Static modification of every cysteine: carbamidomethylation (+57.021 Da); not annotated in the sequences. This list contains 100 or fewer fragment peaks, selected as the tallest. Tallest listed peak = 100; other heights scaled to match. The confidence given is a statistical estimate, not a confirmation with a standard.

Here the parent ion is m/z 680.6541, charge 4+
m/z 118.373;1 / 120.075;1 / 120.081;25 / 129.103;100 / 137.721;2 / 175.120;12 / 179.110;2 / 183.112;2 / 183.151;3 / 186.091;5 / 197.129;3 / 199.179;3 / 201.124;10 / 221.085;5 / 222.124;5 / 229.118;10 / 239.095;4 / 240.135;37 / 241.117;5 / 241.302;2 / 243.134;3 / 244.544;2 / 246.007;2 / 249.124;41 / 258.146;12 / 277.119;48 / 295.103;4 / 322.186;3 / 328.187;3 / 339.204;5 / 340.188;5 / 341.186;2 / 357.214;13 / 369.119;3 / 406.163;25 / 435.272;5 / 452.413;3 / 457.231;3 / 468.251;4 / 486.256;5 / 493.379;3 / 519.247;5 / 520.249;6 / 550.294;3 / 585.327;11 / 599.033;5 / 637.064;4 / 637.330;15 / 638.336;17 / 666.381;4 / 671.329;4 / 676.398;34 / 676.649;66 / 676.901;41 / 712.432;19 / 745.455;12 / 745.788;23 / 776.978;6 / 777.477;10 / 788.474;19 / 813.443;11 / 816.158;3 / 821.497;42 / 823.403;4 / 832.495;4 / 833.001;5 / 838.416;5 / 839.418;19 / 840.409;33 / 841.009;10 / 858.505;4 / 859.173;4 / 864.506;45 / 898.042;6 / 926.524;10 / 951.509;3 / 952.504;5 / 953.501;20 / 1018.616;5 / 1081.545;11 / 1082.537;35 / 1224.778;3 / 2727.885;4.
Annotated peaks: 175.120 -> y1 +R; 776.978 -> y13²⁺; 841.009 -> y14²⁺ +Q; 1018.616 -> y17²⁺ +EII; 712.432 -> y18³⁺ +V; 745.455 -> y19³⁺ +V; 788.474 -> y20³⁺ +E; 821.497 -> y21³⁺ +V; 864.506 -> y22³⁺ +E; 258.146 -> b2 +KE; 357.214 -> b3 +V; 179.110 -> b3²⁺; 486.256 -> b4 +E; 585.327 -> b5 +V; 813.443 -> b7 +VE; 926.524 -> b8 +I; 832.495 -> y14-NH3²⁺; 240.135 -> b2-H2O; 241.117 -> b2-NH3; 339.204 -> b3-H2O; 340.188 -> b3-NH3; 468.251 -> b4-H2O; 666.381 -> b6-H2O; 676.398 -> prec-NH3⁴⁺; 328.187 -> int. VEV; 457.231 -> int. EVEV; 676.649 -> prec-NH3⁴⁺ isotope; 676.901 -> prec-NH3⁴⁺ 2nd isotope; 745.788 -> y19³⁺ isotope; 777.477 -> y13²⁺ isotope; 833.001 -> y14-NH3²⁺ isotope
Proposed peptide: KEVEVVEIIQATIIRQNQALRLR (0.99)
Formula: C119H211N37O35
Calculated monoisotopic mass: 2718.5868 Da
Error: +0.2 ppm
Bonds covered: 11 of 22
Protein: Major vault protein (MVP, Q14764)
Location: 155-177
Taxon: Homo sapiens
Neutral mass: 2718.587 Da

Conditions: Sample origin: Homo sapiens. Protease used: trypsin. These are HCD spectra.